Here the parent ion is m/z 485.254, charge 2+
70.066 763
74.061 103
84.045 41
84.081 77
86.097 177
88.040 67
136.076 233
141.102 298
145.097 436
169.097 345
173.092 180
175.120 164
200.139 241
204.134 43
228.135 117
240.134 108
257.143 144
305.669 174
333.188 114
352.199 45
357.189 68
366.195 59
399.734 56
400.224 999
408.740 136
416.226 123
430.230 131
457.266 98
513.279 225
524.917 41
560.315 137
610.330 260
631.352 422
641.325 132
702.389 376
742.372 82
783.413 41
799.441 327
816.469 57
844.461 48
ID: NLTPNPEGK (98%)
Formula: C41H68N12O15 | Theoretical neutral mass: 968.4927 Da | Backbone bonds with an ion: 4 of 8 | Stretches of unproven order: N1-L2, P4-N5, P6-E7, G8-K9
Assigned peaks:
70.066 → immonium P
74.061 → immonium T
84.045 → immonium E-H2O
84.081 → immonium K-NH3
86.097 → immonium L/I
200.139 → a2
204.134 → y2
228.135 → b2
430.230 → y4
641.325 → y6
742.372 → y7

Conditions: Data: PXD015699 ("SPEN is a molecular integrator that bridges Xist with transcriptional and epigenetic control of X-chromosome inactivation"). Material from Mus musculus was analysed. Conditions of this sample: material: nuclear extract; extract: GFP-trap immunoprecipitate. Peptides were produced with trypsin as the protease. Spectra were acquired by HCD fragmentation; the instrument was Q Exactive HF-X.